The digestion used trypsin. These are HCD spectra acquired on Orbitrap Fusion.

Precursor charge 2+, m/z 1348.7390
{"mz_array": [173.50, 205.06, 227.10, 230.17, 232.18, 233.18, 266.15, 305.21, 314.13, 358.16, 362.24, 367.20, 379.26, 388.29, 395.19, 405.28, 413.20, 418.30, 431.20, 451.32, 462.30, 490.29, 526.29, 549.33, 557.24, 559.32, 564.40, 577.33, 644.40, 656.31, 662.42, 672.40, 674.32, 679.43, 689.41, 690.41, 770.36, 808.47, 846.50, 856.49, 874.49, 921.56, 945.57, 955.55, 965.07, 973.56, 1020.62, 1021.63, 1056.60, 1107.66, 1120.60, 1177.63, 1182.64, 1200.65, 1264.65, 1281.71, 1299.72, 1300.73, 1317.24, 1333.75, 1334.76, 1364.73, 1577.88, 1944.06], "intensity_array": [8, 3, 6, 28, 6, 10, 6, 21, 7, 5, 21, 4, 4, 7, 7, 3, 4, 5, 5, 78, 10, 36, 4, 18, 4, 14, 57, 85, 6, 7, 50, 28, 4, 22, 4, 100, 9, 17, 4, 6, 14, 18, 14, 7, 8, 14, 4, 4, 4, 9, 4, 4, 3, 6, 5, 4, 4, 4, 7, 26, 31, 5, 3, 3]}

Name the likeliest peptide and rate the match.
[TMTpro]-GQSLPSVM[Oxidation]GSVPESVLEDIK[TMTpro] [firm]

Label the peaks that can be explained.
b4 690.41 | b3 577.33 | y1 451.32 | y2 564.40 | a4 662.42 | b2 490.29 | y9 13C 1334.76 | b4-H2O 672.40 | y9 1333.75 | y3 679.43 | b1 362.24 | cleaved tag 305.21 | y5 921.56 | a3 549.33 | y4 808.47 | a7 945.57 | b3-H2O 559.32 | b7 973.56 | b6 874.49 | a2 462.30 | y7 1107.66 | b7-H2O 955.55 | int(PES) 314.13 | b10-CH4SO 1200.65 | int(PE) 227.10 | b6-H2O 856.49 | int(LED) 358.16 | b10 1264.65 | int(PSVM[Oxidation]) 431.20 | y6 13C 1021.63 | b11-CH4SO 13C 1300.73 | int(SVPE) 413.20 | a6 846.50 | b8 1120.60 | b11-CH4SO 1299.72 | y6 1020.62 | b8-CH4SO 1056.60 | int(PESVL) 526.29 | b9 1177.63 | int(M[Oxidation]G) 205.06